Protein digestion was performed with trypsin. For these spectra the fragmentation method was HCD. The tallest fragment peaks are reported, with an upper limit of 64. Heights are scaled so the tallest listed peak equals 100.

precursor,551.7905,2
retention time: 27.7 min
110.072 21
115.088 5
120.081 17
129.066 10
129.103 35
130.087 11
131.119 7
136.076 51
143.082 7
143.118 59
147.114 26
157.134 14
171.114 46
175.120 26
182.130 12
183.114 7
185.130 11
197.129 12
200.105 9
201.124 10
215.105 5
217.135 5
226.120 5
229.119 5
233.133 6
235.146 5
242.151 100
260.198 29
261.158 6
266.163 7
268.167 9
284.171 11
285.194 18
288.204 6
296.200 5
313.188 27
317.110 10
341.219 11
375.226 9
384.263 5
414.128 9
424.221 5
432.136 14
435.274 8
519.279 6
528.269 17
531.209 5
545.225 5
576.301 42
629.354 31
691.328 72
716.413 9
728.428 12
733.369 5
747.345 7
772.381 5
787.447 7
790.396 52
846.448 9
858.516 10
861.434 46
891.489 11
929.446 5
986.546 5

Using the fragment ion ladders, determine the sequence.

Precursor record: m/z 551.7905 | charge 2+ | neutral mass 1101.566 Da.

y series, reading in from the C-terminus, initial value water plus a proton (19.018):
y1 147.114: +128.096 = K
y2 260.198: +113.084 = L/I
y3 375.226: +115.028 = D
y5 519.279: +144.053 = a mass that would fit G + S
y6 576.301: +57.022 = G
y7 691.328: +115.027 = D
y8 790.396: +99.068 = V
y9 861.434: +71.038 = A
Delta (MH+ - last y): 241.14 = a mass that would fit L/I + Q

Take a proton (1.007) as the start and read the b series from the N-terminus:
b(n) 129.066: +128.059 = a mass that would fit Q, or A + G
b(n) 242.151: +113.085 = L/I
b(n) 313.188: +71.037 = A

Partial sequence: (128.059 Da)LAVDG(144.053 Da)DLK. Any L could be I.

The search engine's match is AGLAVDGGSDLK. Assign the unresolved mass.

AG accounts for the 128.059 gap (calc. 128.059).
GS accounts for the 144.053 gap (calc. 144.053).
The whole peptide comes to 1101.567 Da, against 1101.566 measured.

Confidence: secure
Matched peaks: b2 = 129.066, y1-H2O = 129.103, y1-NH3 = 130.087, internal GL-CO = 143.118, y1 = 147.114, internal LA-CO = 157.134, internal GL = 171.114, internal LA = 185.130, internal DL-CO = 201.124, internal VD = 215.105, internal DL = 229.119, b3 = 242.151, y2 = 260.198, a4 = 285.194, b4 = 313.188, internal DGGS = 317.110, internal GLAV = 341.219, y3 = 375.226, y5 = 519.279, y6 = 576.301, y7 = 691.328, y8-H2O = 772.381, y8 = 790.396, y9 = 861.434